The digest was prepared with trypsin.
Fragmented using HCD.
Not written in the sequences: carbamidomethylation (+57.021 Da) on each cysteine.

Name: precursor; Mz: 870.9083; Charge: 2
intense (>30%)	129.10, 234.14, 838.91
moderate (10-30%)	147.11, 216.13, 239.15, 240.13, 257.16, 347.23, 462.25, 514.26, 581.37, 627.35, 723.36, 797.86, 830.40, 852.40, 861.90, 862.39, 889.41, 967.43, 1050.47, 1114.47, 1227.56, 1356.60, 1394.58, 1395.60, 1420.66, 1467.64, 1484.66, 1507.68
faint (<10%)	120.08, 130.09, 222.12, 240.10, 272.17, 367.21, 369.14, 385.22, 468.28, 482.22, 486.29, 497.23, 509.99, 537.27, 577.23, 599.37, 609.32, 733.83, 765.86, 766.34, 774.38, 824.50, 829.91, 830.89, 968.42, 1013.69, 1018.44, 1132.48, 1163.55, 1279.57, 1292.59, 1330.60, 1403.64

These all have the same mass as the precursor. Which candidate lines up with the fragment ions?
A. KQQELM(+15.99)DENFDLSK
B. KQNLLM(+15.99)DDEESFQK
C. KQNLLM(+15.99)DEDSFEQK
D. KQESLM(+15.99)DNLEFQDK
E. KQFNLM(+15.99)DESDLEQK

(A)
Matched b and y ion counts: 24 for A, 5 for B, 5 for C, 5 for D and 6 for E.

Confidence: 99%
Interpreted peaks: y1 +K 147.11, y2 +S 234.14, y3 +L 347.23, y4 +D 462.25, y5 +F 609.32, y6 +N 723.36, y7 +E 852.40, y8 +D 967.43, y9 +M(+15.99) 1114.47, y10 +L 1227.56, y11 +E 1356.60, y12 +Q 1484.66, b2 +KQ 257.16, b3 +Q 385.22, b4 +E 514.26, b5 +L 627.35, b6 +M(+15.99) 774.38, b7 +D 889.41, b8 +E 1018.44, b9 +N 1132.48, b10 +F 1279.57, b11 +D 1394.58, b12 +L 1507.68, b13++ +S 797.86, y1-H2O 129.10, y1-NH3 130.09, y2-H2O 216.13, y9-CH4SO 1050.47, y11-CH4SO 1292.59, y12-CH4SO 1420.66, y12-NH3 1467.64, y12-H2O++ 733.83, b2-H2O 239.15, b2-NH3 240.13, b3-H2O 367.21, b4-NH3 497.23, precursor-CH4SO++ 838.91, precursor-H2O++ 861.90, precursor-NH3++ 862.39, F immonium 120.08